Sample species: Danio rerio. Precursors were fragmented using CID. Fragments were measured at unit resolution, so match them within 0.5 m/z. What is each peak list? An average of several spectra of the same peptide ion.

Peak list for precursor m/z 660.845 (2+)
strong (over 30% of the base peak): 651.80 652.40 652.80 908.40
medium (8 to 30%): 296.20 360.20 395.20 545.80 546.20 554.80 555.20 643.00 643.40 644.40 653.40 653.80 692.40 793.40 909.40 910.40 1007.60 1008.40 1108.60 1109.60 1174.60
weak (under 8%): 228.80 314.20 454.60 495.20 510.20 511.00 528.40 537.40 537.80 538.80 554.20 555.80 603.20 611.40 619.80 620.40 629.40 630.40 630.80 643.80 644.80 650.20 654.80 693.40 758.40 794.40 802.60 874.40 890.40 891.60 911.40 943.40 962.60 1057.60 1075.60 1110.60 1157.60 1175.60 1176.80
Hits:
  VLTVDTM(ox)NANVK	99%
Calculated mass: 1319.6755 Da | Backbone bonds with an ion: 8 of 11 | Source protein: Alanine aminotransferase 2-like (gpt2l, Q6NYL5) | Protein positions: 73-84 | Protein's organism: Danio rerio
Labelled peaks: prec-H2O++ = 651.80, y8 = 908.40, y10++ = 554.80, y10-H2O++ = 545.80, y8 13C = 909.40, y7 = 793.40, y10 = 1108.60, y9 = 1007.60, b4-H2O = 395.20, b11 = 1174.60, y3 = 360.20, y6 = 692.40, y10 13C = 1109.60, b3-H2O = 296.20, b11-NH3 = 1157.60, b3 = 314.20, y7 13C = 794.40, b11 13C = 1175.60, b10 = 1075.60, b10-H2O = 1057.60, b6 = 629.40, b9-H2O = 943.40, b7-H2O = 758.40, y6 13C = 693.40